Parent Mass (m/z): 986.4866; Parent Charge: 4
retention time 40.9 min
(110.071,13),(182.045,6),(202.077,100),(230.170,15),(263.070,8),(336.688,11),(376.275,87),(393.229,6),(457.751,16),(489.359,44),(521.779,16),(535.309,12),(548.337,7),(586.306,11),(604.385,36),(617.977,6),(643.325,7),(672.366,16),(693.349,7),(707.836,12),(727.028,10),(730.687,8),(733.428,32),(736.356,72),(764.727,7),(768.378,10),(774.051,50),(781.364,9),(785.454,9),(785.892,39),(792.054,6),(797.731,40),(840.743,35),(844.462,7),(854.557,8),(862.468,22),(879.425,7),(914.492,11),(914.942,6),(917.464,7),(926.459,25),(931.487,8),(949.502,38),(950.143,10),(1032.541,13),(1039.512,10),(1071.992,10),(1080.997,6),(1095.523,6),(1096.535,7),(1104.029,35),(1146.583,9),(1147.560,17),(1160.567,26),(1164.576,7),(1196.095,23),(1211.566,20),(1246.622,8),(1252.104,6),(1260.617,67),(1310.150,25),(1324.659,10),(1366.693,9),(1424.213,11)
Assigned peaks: 110.071 imm. H; 230.170 tag ion; 263.070 int(DM(+15.99)); 336.688 b4^2; 376.275 y1; 393.229 b5^2; 457.751 b6^2; 489.359 y2; 521.779 b7^2; 535.309 b3; 586.306 b8^2; 604.385 y3; 617.977 b14^3; 643.325 b9^2; 672.366 b4; 693.349 b16^3; 707.836 b10^2; 733.428 y4; 736.356 b17^3; 768.378 y11-NH3^2; 774.051 b18^3; 785.454 b5; 785.892 b11^2; 797.731 b19^3; 840.743 b20^3; 844.462 y5-H2O; 862.468 y5; 914.492 b6; 917.464 b14-H2O^2; 926.459 b14^2; 931.487 y6-H2O; 949.502 y6; 1032.541 y7-CH4SO; 1039.512 b16^2; 1095.523 b17-NH3^2; 1096.535 y7; 1104.029 b17^2; 1147.560 y8-CH4SO; 1160.567 b18^2; 1196.095 b19^2; 1211.566 y8; 1252.104 b20-NH3^2; 1260.617 b20^2; 1310.150 b21^2; 1324.659 y9; 1366.693 b22^2; 1424.213 b23^2
Top hit: (+229.16)-AYAHLEQENERPPSPEELAEVLDM(+15.99)SEEDIK(+229.16)
Match confidence: confident
Monoisotopic mass: 3941.9246 Da
Intensity explained: 82%
Backbone bonds with an ion: 24 of 29
Precursor neutral mass: 3941.917 Da

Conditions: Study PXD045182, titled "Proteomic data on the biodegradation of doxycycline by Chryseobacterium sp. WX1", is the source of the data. Origin (species): Chryseobacterium sp. P567. Cells lysed in 8 M urea/1% SDS with sonication, BCA quantified, reduced, alkylated, digested; peptides TMT-labelled, pooled, fractionated by high-pH C18 UPLC; fractions analysed on Orbitrap Exploris 480. Sample conditions: strain: WX1; material: cells; time: 24 h; medium: doxycycline degradation medium. The protease used was trypsin. Setup: Orbitrap Exploris 480, HCD.